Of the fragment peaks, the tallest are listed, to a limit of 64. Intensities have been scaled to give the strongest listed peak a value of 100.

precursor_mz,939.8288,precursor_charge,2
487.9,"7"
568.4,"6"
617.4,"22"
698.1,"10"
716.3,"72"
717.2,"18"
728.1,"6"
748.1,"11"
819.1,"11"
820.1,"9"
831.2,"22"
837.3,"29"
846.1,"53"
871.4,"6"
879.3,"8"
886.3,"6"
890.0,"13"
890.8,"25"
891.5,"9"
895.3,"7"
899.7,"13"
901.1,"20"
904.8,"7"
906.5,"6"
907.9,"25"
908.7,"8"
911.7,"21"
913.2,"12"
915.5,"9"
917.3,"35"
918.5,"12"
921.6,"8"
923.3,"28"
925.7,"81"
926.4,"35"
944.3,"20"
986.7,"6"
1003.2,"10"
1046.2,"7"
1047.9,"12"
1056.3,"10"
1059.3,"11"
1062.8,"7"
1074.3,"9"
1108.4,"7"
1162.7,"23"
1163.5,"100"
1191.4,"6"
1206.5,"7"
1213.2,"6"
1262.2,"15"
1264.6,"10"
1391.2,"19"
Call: AADTEEVDIDM(ox)DS(ph)GDEA, 90%
Modifications: oxidation on M11 and phosphorylation on S13
Intensity explained: 37%
Bond coverage: 7 of 16
Protein match: Methyl-CpG-binding domain protein 2 (Mbd2, Q9Z2E1)
Residues: 398-414
Order taken from the database: A1-E5, D12-A17
Peak identities:
487.9	b5
698.1	b7-H2O
716.3	b7
717.2	b7 iso1
831.2	b8
837.3	y8-H3PO4
890.8	precursor-H3PO4++
944.3	b9
1059.3	b10
1163.5	y10
1206.5	b11
1262.2	y11
1391.2	y12

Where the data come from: The sample was taken from Mus musculus. Digestion protease: trypsin. The data come from LTQ Orbitrap. Fragment masses are of low resolution, good to about 0.5 m/z.